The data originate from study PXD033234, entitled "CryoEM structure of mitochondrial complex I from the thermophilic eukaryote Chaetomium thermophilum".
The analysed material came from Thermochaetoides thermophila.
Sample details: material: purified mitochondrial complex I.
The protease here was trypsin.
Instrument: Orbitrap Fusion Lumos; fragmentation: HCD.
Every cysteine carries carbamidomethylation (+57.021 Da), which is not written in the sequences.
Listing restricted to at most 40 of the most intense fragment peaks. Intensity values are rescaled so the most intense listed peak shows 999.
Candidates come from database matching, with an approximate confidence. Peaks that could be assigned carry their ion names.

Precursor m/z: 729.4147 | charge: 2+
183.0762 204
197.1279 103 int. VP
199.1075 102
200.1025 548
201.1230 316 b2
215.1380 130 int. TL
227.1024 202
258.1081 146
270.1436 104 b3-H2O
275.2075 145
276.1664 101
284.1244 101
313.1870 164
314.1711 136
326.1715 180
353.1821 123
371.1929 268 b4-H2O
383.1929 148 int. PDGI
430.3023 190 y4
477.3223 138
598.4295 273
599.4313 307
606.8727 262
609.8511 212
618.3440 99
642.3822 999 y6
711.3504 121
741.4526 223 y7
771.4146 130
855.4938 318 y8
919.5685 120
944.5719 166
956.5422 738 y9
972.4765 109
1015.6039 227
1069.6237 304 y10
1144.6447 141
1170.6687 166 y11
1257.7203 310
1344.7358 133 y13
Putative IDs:
1. ISSTLTNVPDGIIK	0.99
Formula: C64H112N16O22; Calculated monoisotopic mass: 1456.8137 Da; Precursor error: +0.8 ppm; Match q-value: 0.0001; Protein: alpha-1,3-glucan synthase (CTHT_0020670, G0S3E0); Taxon: Chaetomium thermophilum; Observed mass: 1456.815 Da; Residues the ladder does not order: P9-D10, G11-K14